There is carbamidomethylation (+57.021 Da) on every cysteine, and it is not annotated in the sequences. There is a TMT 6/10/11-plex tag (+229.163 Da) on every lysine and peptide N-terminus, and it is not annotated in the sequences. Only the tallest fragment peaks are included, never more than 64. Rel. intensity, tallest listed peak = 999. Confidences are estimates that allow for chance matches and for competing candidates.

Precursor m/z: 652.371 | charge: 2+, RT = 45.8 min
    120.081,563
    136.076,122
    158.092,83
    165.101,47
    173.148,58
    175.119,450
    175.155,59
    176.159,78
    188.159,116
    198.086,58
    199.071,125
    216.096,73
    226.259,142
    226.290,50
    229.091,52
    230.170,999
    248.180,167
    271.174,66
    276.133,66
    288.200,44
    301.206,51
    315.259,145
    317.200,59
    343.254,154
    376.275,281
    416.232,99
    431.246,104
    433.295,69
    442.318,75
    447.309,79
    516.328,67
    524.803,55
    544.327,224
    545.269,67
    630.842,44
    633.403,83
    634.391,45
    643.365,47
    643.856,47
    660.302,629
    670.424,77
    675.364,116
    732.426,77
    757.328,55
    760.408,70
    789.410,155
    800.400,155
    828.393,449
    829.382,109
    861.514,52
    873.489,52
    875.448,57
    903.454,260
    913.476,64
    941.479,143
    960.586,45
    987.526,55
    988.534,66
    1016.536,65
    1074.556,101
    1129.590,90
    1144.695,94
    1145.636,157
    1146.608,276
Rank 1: SNLMNNILR
Confidence: 0.99
Elemental formula: C52[13C]4H99N16[15N]O16S; Matched intensity: 35%; Cleavages seen: 8 of 8; Protein: Ras-specific guanine nucleotide-releasing factor RalGPS2 (RALGPS2, Q86X27); Residues: 229-237; Species: Homo sapiens; Precursor neutral mass: 1302.727 Da
Peaks accounted for:
  158.092 y1-NH3
  175.119 y1
  230.170 whole tag
  271.174 y2-NH3
  288.200 y2
  317.200 b1
  431.246 b2
  516.328 a3
  544.327 b3
  643.365 precursor-H2O^2
  643.856 precursor-NH3^2
  675.364 b4
  760.408 y6
  789.410 b5
  873.489 y7
  903.454 b6
  987.526 y8
  988.534 a7
  1016.536 b7

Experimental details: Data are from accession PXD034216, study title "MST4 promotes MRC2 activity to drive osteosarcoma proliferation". The sample is from Homo sapiens. Experimental condition: strain: SaOS-2; material: osteosarcoma cells; tmt mix: MST4 overexpression and empty vector control, three replicates each. Digestion was done with trypsin. The fragmentation method was HCD, and the measurements were made on Orbitrap Fusion.